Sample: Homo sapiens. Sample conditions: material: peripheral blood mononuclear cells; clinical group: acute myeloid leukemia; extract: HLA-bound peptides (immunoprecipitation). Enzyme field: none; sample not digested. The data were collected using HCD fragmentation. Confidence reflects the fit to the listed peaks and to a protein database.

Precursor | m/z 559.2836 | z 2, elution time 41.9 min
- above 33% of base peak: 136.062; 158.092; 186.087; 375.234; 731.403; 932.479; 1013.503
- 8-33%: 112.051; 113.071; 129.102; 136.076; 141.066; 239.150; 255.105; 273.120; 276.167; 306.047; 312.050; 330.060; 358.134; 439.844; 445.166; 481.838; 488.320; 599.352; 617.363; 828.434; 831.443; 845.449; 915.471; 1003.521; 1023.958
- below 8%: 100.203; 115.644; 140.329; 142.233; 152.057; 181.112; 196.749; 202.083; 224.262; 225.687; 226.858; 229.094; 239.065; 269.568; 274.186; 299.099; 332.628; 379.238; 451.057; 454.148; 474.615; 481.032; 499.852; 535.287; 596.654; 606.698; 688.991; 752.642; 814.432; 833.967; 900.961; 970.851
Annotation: 158.092 (a2), 186.087 (b2), 202.083 (int(SN)), 229.094 (int(NN)), 255.105 (b3-H2O), 273.120 (b3), 276.167 (y2), 358.134 (int(NNE)), 375.234 (y3), 445.166 (int(SNNE)), 488.320 (y4), 599.352 (y5-H2O), 617.363 (y5), 731.403 (y6), 845.449 (y7), 932.479 (y8), 1003.521 (y9)
Peptide call: NASNNELVRT
Match probability: 0.99
Calculated mass: 1116.5523 Da
Cleavages seen: 8 of 9
Protein: Small ribosomal subunit protein eS8 (RPS8, P62241)
Observed mass: 1116.553 Da